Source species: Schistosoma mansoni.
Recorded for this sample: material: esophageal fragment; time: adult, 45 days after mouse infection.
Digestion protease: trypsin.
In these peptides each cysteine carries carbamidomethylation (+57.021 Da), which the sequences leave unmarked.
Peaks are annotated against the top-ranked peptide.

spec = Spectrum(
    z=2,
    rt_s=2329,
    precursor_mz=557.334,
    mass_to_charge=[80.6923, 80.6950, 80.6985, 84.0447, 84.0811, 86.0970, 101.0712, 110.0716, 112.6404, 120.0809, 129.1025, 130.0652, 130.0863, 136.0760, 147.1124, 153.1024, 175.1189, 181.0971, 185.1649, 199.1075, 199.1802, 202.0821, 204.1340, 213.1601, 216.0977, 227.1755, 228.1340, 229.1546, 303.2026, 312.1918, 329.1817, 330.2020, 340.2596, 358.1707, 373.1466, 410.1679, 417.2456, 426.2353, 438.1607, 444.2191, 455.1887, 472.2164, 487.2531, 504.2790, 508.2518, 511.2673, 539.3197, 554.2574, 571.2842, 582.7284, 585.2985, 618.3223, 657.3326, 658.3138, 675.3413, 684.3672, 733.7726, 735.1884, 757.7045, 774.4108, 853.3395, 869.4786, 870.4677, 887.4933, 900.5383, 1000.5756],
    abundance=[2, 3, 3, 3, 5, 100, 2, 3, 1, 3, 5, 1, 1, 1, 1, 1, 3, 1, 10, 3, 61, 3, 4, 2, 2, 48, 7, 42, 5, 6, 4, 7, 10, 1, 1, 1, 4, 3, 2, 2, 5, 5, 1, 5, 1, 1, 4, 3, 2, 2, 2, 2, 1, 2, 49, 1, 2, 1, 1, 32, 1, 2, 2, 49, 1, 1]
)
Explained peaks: y1+ +K (147.1124), y2+ +G (204.1340), y3+ +V (303.2026), y4+ +N (417.2456), y5+ +S (504.2790), y6+ +N (618.3223), y7+ +G (675.3413), y8+ +V (774.4108), y9+ +L (887.4933), y10+ +I (1000.5756), b2+ +II (227.1755), b3+ +L (340.2596), y1-H2O+ (129.1025), y1-NH3+ (130.0863), y5-NH3+ (487.2531), y7-H2O+ (657.3326), y7-NH3+ (658.3138), y9-H2O+ (869.4786), y9-NH3+ (870.4677), a2+ (199.1802), int(LV-CO) (185.1649), int(NS) (202.0821), int(LV) (213.1601), int(VGNS) (358.1707), int(GNSN) (373.1466), immonium K-NH3 (84.0811), immonium L/I (86.0970)
Peptide matches:
1. IILVGNSNVGK [almost certain]
PTMs: none
Formula: C49H88N14O15
Monoisotopic mass: 1112.6554 Da
Intensity explained: 75%
Cleavages seen: 10 of 10
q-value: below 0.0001
Precursor neutral mass: 1112.653 Da
Order taken from the database: none